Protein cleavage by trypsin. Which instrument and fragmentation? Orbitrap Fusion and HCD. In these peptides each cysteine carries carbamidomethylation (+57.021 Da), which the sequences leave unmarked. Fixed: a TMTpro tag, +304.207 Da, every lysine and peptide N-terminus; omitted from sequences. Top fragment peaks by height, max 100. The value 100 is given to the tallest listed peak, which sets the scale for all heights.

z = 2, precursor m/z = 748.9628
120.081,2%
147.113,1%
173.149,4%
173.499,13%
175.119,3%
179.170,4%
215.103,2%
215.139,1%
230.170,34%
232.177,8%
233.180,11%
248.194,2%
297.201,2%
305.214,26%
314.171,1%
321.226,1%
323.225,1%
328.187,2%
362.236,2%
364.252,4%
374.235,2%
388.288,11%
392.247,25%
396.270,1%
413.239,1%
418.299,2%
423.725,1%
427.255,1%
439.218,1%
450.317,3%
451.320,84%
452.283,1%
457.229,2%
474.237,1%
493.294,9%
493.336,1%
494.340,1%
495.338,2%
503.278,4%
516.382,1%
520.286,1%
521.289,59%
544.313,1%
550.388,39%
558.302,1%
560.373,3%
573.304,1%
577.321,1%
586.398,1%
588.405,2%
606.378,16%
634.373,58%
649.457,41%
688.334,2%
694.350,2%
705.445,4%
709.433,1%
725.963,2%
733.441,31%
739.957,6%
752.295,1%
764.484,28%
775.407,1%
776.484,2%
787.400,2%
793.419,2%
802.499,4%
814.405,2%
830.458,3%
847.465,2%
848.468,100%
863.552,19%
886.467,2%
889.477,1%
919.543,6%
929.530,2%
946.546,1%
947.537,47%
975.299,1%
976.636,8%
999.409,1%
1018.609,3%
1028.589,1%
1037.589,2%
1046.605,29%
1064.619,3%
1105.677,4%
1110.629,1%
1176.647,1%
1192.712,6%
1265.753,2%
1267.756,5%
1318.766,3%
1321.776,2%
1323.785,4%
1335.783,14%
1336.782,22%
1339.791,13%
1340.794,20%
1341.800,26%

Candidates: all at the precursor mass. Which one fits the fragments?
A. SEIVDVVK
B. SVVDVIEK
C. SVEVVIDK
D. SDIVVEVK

Best fit: A
Matched b and y ions stand at 14 for A, 4 for B, 4 for C and 6 for D.

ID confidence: very high, 99%
Labelled peaks: b5+ at 848.47, y1+ at 451.32, b2+ at 521.29, b3+ at 634.37, b6+ at 947.54, y3+ at 649.46, y2+ at 550.39, b4+ at 733.44, b7+ at 1046.61, y4+ at 764.48, cleaved tag at 305.21, b1+ at 392.25, y5+ at 863.55, a3+ at 606.38, a2+ at 493.29, y6+ at 976.64, a6+ at 919.54, prec-H2O++ at 739.96, a4+ at 705.45, a1+ at 364.25, y7+ at 1105.68, b2-H2O+ at 503.28, a7+ at 1018.61, b5-H2O+ at 830.46, internal-IVD at 328.19, internal-EIVD at 457.23, internal-VD at 215.10, y4-NH3++ at 374.24, b6-H2O+ at 929.53, b7-H2O+ at 1028.59, internal-VDV at 314.17, internal-VDVV at 413.24, internal-IVDV at 427.26